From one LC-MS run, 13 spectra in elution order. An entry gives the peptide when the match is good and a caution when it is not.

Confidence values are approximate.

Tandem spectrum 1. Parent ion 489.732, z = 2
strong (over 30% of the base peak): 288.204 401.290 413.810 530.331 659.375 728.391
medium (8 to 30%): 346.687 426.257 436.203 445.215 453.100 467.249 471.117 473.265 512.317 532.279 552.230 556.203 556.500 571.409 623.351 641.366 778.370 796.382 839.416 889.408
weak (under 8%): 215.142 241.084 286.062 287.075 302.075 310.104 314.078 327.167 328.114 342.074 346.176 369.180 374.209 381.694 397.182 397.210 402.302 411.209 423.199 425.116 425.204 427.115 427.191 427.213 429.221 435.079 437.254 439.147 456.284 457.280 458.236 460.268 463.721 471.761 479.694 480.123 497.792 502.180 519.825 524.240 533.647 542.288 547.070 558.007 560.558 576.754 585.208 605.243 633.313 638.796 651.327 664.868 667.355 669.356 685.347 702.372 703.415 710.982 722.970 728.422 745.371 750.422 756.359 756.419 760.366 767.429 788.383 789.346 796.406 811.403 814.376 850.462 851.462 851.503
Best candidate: EM(ox)DGELLR (weak)
Fragment assignments: 288.204 (y2), 328.114 (b3-CH4SO), 401.290 (y3), 425.204 (y7 2+), 512.317 (y4-H2O), 530.331 (y4), 685.347 (y6-NH3), 702.372 (y6)

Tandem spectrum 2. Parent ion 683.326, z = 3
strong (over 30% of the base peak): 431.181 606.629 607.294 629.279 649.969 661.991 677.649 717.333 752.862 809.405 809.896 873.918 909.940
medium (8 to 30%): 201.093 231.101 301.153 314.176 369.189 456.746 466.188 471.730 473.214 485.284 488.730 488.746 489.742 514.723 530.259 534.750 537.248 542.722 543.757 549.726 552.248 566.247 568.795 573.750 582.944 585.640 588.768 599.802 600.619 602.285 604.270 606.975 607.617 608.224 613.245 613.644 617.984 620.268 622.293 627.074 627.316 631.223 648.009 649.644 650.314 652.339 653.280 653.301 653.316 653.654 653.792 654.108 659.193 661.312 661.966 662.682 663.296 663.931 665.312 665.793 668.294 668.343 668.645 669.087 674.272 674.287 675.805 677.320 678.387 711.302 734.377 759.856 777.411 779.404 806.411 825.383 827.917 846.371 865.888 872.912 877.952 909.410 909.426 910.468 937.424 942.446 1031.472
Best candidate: no peptide assigned

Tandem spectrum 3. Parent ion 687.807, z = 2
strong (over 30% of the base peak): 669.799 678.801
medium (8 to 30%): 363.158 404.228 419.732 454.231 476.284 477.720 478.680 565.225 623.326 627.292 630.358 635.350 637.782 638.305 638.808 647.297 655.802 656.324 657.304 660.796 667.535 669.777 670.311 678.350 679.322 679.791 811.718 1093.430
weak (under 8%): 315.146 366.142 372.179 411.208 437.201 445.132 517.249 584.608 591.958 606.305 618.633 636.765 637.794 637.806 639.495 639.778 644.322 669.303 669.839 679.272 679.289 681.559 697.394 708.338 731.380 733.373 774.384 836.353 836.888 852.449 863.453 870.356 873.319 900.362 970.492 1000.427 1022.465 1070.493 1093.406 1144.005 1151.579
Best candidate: unassigned

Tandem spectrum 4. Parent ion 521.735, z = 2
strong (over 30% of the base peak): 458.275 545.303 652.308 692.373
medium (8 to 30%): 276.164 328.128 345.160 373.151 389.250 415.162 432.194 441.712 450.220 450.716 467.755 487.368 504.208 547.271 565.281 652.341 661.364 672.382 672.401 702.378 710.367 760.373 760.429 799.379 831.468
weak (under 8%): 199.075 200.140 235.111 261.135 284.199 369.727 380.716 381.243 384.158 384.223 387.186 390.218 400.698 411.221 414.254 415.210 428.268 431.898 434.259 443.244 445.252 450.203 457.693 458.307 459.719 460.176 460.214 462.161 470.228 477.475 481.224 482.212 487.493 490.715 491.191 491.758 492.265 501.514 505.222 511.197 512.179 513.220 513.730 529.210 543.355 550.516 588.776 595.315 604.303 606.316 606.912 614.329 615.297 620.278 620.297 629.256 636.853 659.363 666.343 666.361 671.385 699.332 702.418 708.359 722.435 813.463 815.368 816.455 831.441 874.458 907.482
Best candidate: unidentified

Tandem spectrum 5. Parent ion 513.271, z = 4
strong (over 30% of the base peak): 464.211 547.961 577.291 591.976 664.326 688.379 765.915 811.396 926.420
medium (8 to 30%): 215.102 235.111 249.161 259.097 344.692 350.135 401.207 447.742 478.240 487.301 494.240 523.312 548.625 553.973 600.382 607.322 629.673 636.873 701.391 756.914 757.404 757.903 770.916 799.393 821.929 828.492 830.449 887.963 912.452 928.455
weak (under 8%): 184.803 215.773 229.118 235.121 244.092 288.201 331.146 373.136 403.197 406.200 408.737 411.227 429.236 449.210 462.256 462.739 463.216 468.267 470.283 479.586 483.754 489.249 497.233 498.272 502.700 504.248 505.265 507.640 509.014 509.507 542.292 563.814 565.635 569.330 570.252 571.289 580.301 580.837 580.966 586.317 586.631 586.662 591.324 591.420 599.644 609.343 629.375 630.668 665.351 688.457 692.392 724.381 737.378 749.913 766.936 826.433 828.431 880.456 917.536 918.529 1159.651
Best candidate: unknown

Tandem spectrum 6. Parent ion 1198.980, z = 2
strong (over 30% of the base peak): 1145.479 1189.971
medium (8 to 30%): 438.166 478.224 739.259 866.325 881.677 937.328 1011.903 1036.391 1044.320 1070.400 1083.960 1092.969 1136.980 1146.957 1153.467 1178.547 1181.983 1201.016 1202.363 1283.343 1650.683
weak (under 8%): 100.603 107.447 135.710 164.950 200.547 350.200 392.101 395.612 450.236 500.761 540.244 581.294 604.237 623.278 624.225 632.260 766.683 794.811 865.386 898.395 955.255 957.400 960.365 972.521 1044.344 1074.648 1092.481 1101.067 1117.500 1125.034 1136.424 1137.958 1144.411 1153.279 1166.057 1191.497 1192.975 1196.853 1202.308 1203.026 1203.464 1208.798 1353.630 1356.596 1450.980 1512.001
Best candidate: no peptide assigned

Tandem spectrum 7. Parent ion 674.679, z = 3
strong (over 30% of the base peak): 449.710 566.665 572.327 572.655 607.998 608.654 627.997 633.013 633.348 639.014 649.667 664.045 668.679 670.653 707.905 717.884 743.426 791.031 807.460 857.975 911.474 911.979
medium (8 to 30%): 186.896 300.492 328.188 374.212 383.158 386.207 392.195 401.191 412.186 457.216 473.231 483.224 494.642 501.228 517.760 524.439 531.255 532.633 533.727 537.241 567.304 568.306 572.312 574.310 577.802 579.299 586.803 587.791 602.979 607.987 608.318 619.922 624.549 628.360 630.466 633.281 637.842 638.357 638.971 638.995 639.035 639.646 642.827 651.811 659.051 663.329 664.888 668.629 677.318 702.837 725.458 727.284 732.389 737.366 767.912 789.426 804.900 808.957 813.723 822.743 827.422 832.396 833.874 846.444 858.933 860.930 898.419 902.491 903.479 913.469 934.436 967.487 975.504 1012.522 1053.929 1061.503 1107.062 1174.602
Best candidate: not identified

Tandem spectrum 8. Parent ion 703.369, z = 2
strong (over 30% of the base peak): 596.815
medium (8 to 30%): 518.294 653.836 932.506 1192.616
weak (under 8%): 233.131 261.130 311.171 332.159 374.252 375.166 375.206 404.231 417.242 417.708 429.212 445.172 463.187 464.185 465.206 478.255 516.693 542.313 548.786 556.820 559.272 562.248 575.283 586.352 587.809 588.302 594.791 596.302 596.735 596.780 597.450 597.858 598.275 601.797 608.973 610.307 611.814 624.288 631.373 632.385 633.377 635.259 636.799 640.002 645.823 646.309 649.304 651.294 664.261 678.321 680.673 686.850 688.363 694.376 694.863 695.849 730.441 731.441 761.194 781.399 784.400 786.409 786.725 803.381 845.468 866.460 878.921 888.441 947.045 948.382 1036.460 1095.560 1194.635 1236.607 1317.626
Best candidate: none found

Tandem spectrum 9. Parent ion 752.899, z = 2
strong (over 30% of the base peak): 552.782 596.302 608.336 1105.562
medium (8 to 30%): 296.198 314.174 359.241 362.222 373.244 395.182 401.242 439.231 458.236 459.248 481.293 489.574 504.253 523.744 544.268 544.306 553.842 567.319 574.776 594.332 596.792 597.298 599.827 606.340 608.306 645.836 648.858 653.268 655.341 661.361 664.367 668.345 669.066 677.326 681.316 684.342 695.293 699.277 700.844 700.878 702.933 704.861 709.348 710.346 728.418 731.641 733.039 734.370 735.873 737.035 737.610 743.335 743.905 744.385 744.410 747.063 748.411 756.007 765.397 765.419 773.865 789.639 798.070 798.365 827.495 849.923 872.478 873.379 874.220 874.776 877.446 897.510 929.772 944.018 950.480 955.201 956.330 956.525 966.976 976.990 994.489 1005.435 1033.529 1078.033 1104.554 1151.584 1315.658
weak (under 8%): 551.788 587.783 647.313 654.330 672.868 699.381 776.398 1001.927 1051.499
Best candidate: unidentified

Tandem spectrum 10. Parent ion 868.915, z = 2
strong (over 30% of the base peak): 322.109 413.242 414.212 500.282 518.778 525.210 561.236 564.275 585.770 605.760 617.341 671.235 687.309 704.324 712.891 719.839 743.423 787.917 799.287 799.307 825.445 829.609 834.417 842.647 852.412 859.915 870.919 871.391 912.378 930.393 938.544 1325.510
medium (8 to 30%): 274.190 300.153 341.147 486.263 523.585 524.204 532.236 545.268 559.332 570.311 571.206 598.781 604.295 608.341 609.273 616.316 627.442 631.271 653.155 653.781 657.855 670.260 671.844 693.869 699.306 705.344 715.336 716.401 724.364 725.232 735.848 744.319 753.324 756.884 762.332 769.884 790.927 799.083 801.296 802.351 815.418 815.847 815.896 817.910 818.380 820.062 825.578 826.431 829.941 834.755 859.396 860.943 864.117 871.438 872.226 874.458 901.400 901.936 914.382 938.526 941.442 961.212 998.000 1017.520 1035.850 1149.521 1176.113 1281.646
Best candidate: unknown

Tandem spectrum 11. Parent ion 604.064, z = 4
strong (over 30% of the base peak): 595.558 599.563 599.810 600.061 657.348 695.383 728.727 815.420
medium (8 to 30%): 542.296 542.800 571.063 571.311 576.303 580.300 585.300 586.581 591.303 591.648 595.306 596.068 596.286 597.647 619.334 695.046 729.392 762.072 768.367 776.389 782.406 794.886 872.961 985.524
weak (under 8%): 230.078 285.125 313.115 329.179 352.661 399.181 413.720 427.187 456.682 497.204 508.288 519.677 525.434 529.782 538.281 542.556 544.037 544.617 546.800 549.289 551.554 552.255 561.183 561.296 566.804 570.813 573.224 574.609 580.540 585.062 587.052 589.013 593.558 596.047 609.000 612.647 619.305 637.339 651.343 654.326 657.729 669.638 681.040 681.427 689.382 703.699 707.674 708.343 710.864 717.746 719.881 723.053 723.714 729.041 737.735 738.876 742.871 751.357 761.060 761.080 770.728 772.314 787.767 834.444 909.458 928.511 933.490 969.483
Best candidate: no peptide assigned

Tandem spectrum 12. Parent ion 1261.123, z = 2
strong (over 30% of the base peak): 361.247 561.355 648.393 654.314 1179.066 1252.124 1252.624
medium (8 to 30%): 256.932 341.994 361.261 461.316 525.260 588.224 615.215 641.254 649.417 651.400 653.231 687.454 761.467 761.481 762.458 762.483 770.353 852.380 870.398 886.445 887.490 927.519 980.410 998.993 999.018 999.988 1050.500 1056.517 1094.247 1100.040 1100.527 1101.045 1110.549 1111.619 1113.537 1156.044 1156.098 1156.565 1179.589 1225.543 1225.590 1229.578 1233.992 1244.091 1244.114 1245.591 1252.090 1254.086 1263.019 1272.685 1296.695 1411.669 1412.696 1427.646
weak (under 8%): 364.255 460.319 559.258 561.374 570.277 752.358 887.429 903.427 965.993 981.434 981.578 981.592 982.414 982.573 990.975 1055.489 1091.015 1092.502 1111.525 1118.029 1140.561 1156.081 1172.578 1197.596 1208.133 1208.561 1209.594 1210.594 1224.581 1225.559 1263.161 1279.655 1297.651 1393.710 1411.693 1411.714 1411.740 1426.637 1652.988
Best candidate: no reliable match

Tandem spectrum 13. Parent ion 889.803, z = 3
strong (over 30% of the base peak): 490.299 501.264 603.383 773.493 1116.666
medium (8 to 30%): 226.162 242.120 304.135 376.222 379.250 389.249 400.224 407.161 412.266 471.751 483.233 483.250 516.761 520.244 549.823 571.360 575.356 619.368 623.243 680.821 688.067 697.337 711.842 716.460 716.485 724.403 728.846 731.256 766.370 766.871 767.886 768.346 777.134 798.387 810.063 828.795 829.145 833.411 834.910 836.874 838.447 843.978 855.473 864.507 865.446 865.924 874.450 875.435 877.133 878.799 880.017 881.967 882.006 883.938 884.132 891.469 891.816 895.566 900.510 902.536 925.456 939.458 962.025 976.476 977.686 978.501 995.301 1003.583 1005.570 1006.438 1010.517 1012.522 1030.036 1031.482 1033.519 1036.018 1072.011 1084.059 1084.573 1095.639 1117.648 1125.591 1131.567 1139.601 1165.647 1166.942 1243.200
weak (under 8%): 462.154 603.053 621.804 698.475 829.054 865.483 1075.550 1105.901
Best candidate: no confident match

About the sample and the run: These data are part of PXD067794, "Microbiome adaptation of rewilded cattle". The sample derives from Bos taurus. The study examines the gut microbiome of a herd of rewilded cattle foraging on forest plants, grasses and seaweeds, using metagenomics, metaproteomics and plant DNA sequencing. Faecal samples from one collection period were analysed by metaproteomics to see which forages are digested and how microbial functions look. Conditions of this sample: material: feces; setting: rewilded free-ranging herd, forest and coastal foraging; extract: microbial cell protein, in-gel tryptic digest. The protease used was trypsin. What were the spectra measured on? timsTOF Pro.